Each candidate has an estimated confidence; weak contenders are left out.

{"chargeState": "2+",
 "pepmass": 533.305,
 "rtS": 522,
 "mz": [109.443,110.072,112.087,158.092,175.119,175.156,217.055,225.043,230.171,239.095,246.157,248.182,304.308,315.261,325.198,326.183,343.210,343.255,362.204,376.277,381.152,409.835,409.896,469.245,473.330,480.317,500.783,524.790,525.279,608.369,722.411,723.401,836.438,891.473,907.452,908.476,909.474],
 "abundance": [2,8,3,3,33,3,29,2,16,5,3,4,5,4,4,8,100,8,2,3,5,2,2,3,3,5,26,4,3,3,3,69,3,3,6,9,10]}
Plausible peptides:
1. (tmt)-LHQDPAR (prob. 0.95)
PTMs: a TMT 6/10/11-plex tag on the N-terminus; Intensity explained: 69%; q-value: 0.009
Marked peaks: 175.119 y1; 246.157 y2; 343.210 y3; 343.255 b1; 480.317 b2; 608.369 b3; 723.401 b4; 362.204 b4(2+); 158.092 y1-NH3; 325.198 y3-H2O; 326.183 y3-NH3; 315.261 a1; 524.790 p-NH3(2+); 381.152 int HQD; 110.072 Imm-H; 112.087 Imm-R-NH3; 230.171 tag ion

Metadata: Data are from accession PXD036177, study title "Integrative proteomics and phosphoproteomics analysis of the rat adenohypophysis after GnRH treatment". The sample was sourced from Rattus norvegicus. Recorded for this sample: material: adenohypophysis; multiplexed conditions: negative control and GnRH (gonadorelin) treated. Enzymatic digestion was performed using trypsin. The fragmentation method was HCD, and the measurements were made on Q Exactive HF.